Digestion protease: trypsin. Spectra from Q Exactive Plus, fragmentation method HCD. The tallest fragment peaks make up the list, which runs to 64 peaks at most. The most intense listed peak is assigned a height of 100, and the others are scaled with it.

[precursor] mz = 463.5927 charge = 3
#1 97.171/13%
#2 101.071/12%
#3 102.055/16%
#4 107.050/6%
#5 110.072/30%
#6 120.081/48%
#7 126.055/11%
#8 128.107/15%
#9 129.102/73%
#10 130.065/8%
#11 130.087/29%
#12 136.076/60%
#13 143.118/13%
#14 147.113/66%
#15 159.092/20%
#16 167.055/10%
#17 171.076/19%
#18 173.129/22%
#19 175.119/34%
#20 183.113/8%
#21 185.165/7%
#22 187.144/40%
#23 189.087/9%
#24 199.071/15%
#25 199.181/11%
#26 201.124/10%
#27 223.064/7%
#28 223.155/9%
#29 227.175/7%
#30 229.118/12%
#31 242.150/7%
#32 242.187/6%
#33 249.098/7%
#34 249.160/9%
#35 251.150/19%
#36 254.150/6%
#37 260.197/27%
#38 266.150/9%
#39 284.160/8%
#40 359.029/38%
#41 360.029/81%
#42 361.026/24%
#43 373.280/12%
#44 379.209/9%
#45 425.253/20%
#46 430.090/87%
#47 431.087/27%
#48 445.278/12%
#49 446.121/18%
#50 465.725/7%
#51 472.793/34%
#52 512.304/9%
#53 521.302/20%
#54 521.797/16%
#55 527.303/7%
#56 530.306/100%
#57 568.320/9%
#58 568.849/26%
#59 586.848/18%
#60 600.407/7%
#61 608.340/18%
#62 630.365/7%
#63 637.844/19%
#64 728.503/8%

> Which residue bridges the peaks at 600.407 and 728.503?
A residue mass of 128.095, that of lysine (K), matches the observed gap of 128.096.

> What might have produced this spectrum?
* ESIDSEKNLLLK (prob. 99%)

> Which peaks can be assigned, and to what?
147.113: y1, 260.197: y2, 373.280: y3, 187.144: y3²⁺, 600.407: y5, 728.503: y6, 472.793: y8²⁺, 530.306: y9²⁺, 586.848: y10²⁺, 630.365: y11²⁺, 129.102: y1-H2O, 130.087: y1-NH3, 242.187: y2-H2O, 521.302: y9-H2O²⁺, 521.797: y9-NH3²⁺, 199.071: b2-H2O, 102.055: a1, 189.087: a2

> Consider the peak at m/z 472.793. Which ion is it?
m/z 472.793 is labelled y8²⁺, which refers to the last 8 residues (SEKNLLLK), charge 2+.

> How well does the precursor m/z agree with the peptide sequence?
The calculated value is m/z 463.5926, and the resulting error is +0.3 ppm.